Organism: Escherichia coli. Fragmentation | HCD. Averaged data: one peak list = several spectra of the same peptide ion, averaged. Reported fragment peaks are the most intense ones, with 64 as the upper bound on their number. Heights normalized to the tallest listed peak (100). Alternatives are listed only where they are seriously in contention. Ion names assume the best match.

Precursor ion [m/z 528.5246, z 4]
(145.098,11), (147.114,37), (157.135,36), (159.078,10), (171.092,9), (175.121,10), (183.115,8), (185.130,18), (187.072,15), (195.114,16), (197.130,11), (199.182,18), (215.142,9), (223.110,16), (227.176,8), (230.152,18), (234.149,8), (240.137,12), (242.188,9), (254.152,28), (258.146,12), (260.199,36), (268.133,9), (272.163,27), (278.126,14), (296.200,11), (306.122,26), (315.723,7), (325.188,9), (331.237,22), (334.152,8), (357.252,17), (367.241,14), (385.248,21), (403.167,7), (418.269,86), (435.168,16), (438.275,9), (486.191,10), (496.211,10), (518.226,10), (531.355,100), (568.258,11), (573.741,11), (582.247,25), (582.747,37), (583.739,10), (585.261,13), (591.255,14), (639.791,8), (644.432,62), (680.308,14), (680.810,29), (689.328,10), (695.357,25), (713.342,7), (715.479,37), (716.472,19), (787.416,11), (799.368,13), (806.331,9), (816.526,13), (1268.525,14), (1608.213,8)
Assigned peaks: y1 (147.114), y2 (260.199), y3 (331.237), y4 (418.269), y5 (531.355), y7 (715.479), y8 (816.526), b1 (187.072), y2-18 (242.188), b2-18 (306.122), b3-18 (435.168), b6-18 (806.331), b9-18(2+) (518.226), b10-18(2+) (582.747), a1 (159.078), int. AL-28 (157.135), int. AL (185.130), int. LT-18 (197.130), int. LL-28 (199.182), int. LT (215.142), int. LL (227.176), int. LSA-18 (254.152), int. LSA (272.163), int. ALLS (385.248), y7 M+1 (716.472)
Peptide: (+58.01)-QHEFSHATGELTALLSAIK, secure, 99%
PTMs: carboxymethylation on the N-terminus | Formula: C93H147N25O31 | Calculated monoisotopic mass: 2110.0695 Da | Protein: Fructose-1,6-bisphosphatase class 1 (fbp, P0A993) | Residues: 12-30 | Organism: Escherichia coli | Order taken from the database: H2-L11, A13-L14